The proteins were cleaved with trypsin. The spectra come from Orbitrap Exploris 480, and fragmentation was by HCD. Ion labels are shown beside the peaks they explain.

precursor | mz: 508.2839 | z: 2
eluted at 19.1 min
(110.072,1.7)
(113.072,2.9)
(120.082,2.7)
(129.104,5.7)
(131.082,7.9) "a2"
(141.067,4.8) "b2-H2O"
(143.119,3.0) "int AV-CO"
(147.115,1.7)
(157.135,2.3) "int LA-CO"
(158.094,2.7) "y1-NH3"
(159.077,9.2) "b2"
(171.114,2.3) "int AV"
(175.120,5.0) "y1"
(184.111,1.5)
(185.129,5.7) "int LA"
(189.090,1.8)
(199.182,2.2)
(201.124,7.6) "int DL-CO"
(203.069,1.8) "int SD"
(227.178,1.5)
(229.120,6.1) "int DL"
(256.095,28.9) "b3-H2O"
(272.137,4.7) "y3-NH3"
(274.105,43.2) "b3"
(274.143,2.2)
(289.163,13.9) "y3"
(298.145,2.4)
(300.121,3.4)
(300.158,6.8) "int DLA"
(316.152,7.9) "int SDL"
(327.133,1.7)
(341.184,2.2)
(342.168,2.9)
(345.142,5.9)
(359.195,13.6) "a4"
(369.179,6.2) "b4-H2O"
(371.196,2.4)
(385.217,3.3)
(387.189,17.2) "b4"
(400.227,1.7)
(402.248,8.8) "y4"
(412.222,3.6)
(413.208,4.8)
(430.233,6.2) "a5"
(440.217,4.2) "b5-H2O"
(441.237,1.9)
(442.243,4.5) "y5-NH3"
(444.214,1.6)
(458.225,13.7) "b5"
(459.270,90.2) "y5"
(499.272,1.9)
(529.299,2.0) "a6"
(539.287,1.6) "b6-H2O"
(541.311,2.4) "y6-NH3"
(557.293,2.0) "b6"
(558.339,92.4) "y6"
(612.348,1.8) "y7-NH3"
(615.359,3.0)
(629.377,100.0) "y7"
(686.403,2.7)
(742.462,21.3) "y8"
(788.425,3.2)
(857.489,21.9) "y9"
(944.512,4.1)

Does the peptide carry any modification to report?
No reportable modification.

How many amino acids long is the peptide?
11 residues.

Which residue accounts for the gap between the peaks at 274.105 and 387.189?
Measured gap 113.084 versus residue mass 113.084: a match to leucine or isoleucine (L/I).

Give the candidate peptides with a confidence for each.
1. ASDLAVGLGGR: very strong

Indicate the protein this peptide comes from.
AAA domain-containing protein (C3Y92_09495, A0A4P6HJQ3, Solidesulfovibrio carbinolicus), residues 212 to 222.

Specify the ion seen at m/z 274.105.
m/z 274.105 is assigned as b3, that is, the first 3 residues (ASD), charge 1+.

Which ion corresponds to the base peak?
m/z 629.377 is y7: the last 7 residues (AVGLGGR), charge 1+.